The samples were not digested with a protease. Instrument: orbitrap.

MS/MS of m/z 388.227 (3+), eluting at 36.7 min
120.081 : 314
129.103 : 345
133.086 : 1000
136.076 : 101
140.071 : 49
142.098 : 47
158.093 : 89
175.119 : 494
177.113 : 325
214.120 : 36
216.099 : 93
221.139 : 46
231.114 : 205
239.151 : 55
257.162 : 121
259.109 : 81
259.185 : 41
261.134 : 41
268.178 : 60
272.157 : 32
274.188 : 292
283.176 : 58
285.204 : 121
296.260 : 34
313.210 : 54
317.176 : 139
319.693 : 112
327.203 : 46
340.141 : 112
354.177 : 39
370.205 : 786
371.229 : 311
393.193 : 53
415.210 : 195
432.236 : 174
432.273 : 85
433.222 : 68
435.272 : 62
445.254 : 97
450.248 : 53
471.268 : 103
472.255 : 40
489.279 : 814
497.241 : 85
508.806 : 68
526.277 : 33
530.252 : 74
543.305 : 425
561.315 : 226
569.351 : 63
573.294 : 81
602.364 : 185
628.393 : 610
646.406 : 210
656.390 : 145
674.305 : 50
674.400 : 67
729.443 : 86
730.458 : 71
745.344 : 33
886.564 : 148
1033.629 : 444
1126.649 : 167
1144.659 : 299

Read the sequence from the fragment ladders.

The precursor is at m/z 388.227, its charge is 3+, and its neutral mass is 1161.659 Da.

y ladder (C-terminus first), start = water + proton (19.018):
y1 175.119: +156.101 = R
y2 274.188: +99.069 = V
y4 489.279: +215.091 = possibly N + T, or Q + S (order not shown)
y5 602.364: +113.085 = L/I
y6 730.458: +128.094 = K
y7 886.564: +156.106 = R
y8 1033.629: +147.065 = F
From the final y ion to the whole peptide (MH+): 129.04 = E

Series: b; read from: N-terminus; start: a proton (1.007):
b? 433.222: +432.215 = a gap that this step does not resolve
b? 561.315: +128.093 = K
b? 674.400: +113.085 = L/I

Result: EFRKL(215.091 Da)VR, incomplete where a mass is shown. L stands for leucine or isoleucine, which have the same mass.

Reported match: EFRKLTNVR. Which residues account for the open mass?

215.091 = TN (calculated 215.091)
Whole peptide: calculated 1161.662 Da, measured 1161.659.

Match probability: 0.99
Assignments: 120.08 imm. F; 158.09 y1-NH3; 175.12 y1; 214.12 NV internal; 216.10 TN internal; 257.16 y2-NH3; 259.11 b2-H2O; 272.16 b4-H2O^2; 274.19 y2; 285.20 RK internal; 415.21 b3-H2O; 432.27 FRK internal; 433.22 b3; 435.27 y7-NH3^2; 445.25 b7^2; 471.27 y4-H2O; 472.26 y4-NH3; 489.28 y4; 508.81 y8-NH3^2; 543.31 b4-H2O; 561.32 b4; 602.36 y5; 646.41 a5; 656.39 b5-H2O; 674.40 b5; 730.46 y6; 886.56 y7; 1033.63 y8